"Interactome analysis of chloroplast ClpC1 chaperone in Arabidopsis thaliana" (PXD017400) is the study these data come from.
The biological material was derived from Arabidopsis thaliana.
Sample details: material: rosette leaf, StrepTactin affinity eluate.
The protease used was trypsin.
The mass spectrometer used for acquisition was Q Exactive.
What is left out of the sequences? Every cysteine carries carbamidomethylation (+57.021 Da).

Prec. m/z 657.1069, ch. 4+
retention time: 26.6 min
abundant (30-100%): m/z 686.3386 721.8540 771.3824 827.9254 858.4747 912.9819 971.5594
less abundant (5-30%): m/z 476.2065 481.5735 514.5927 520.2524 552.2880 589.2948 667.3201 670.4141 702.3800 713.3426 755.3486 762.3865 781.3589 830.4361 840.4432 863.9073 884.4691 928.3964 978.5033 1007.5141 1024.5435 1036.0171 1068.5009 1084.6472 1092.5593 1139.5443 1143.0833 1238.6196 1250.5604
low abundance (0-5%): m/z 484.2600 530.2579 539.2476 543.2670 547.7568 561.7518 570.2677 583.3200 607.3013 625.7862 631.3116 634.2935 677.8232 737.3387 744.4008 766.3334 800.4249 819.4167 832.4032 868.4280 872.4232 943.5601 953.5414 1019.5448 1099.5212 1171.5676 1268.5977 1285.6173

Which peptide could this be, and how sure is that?
* KVITLDMGLLVAGTKYRGEFEER | 99%

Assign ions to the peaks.
481.57 [y12³⁺]; 514.59 [y13³⁺]; 552.29 [y14³⁺]; 607.30 [y9²⁺]; 670.41 [b6]; 677.82 [y11-NH3²⁺]; 686.34 [y11²⁺]; 713.34 [y12-NH3²⁺]; 721.85 [y12²⁺]; 762.39 [y20³⁺]; 766.33 [y6]; 771.38 [y13²⁺]; 819.42 [y14-NH3²⁺]; 827.93 [y14²⁺]; 858.47 [b8]; 884.47 [y15²⁺]; 912.98 [y16²⁺]; 943.56 [a9]; 953.54 [b9-H2O]; 971.56 [b9]; 978.50 [y17²⁺]; 1036.02 [y18²⁺]; 1084.65 [b10]; 1092.56 [y19²⁺]; 1143.08 [y20²⁺]

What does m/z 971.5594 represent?
The ion b9 gives the peak at m/z 971.5594; it corresponds to the first 9 residues (KVITLDMGL), charge 1+.

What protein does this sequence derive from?
Chaperone protein ClpC1, chloroplastic (CLPC1, Q9FI56), residues 332 to 354.

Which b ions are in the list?
b6, b8, b9 and b10.

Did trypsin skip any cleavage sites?
3 left uncut: after K1, K15 and R17.